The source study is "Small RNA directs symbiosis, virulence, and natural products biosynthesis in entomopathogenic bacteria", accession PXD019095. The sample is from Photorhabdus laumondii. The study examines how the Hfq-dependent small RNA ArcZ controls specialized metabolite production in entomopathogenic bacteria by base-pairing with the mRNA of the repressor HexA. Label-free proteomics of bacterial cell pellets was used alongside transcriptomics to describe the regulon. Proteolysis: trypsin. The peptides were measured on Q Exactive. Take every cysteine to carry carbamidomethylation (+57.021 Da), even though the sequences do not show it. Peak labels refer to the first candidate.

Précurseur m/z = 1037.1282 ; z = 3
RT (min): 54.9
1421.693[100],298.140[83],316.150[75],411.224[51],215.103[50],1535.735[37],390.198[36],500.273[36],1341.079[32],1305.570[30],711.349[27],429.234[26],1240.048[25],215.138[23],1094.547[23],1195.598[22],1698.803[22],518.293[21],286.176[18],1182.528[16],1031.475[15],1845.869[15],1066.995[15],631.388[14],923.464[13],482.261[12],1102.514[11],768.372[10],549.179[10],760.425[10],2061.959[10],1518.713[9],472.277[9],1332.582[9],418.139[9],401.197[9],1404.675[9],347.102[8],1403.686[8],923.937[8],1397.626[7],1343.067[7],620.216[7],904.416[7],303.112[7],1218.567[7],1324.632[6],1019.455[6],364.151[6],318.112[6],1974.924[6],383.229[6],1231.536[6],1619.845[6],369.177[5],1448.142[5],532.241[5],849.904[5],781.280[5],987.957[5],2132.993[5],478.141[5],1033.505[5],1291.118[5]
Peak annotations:
390.198: y4
518.293: y5
760.425: y7
1094.547: y10
1195.598: y11
1324.632: y12
1421.693: y13
711.349: y13^2
1535.735: y14
768.372: y14^2
1698.803: y15
849.904: y15^2
1845.869: y16
1974.924: y17
987.957: y17^2
2061.959: y18
1031.475: y18^2
2132.993: y19
1066.995: y19^2
1102.514: y20^2
1182.528: y21^2
1240.048: y22^2
1305.570: y23^2
1341.079: y24^2
1397.626: y25^2
1448.142: y26^2
215.103: b2
316.150: b3
429.234: b4
500.273: b5
1403.686: y13-H2O
1404.675: y13-NH3
1518.713: y14-NH3
1231.536: y22-NH3^2
1332.582: y24-NH3^2
298.140: b3-H2O
411.224: b4-H2O
482.261: b5-H2O
472.277: a5
215.138: internal TL
286.176: internal TLA
303.112: internal CAA
318.112: internal AMD
347.102: internal DCA
364.151: internal SEF
418.139: internal DCAA
478.141: internal AMDC
Proposed sequence: DVTLAMDCAASEFYNPETGNYELKGEGK (99%)
PTMs: only the fixed ones; Formula: C133H201N33O49S2; Monoisotopic mass: 3108.3692 Da; Precursor error: -2.1 ppm; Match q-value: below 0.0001; Protein match: Enolase (eno, Q7N835); Species: Photorhabdus laumondii; Order not fixed by the main ion series: D1-V2, G19-Y21, E22-L23, G25-K28